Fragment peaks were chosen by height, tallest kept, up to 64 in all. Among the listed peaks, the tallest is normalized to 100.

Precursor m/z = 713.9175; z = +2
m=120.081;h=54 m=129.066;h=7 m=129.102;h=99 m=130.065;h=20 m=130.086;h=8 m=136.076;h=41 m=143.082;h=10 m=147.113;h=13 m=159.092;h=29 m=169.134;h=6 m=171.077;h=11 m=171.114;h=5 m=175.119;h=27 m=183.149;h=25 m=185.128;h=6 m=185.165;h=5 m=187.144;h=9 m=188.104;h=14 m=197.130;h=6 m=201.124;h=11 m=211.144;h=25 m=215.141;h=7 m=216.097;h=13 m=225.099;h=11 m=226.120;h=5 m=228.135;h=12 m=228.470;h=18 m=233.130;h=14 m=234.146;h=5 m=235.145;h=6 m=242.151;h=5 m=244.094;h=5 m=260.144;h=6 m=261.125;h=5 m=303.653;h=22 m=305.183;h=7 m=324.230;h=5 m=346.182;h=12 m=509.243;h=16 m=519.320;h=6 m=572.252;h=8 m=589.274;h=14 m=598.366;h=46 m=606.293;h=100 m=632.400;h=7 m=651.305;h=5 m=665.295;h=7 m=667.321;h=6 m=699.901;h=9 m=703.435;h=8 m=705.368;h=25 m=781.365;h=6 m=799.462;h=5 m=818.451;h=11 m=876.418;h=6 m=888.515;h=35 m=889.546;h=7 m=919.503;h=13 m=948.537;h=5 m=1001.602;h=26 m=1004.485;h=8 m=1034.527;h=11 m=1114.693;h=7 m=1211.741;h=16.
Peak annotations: 129.10 is y_1-H2O | 130.09 is y_1-NH3 | 147.11 is y_1 | 188.10 is a_2 | 216.10 is b_2 | 234.15 is y_2 | 305.18 is y_3 | 519.32 is y_5 | 632.40 is y_6 | 703.44 is y_7 | 888.52 is y_9 | 1001.60 is y_10 | 1114.69 is y_11 | 1211.74 is y_12
Sequence: NTPLLGQALTIASK
Confidence in the match: 0.99
PTMs: none | Molecular formula: C63H111N17O20 | Calculated monoisotopic mass: 1425.8191 Da | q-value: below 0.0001 | Source protein: Centromere protein N (CENPN, Q96H22) | Organism: Homo sapiens | Precursor neutral mass: 1425.820 Da | Order not fixed by the main ion series: N1-T2, G6-Q7, T10-I11

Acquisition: Source species: Homo sapiens. Sample conditions: strain: HEK-293T; material: nuclear extract; extract: mNeonGreen-Trap immunoprecipitation. Protease used: trypsin. MS instrument: Orbitrap Exploris 480 | fragmentation: HCD.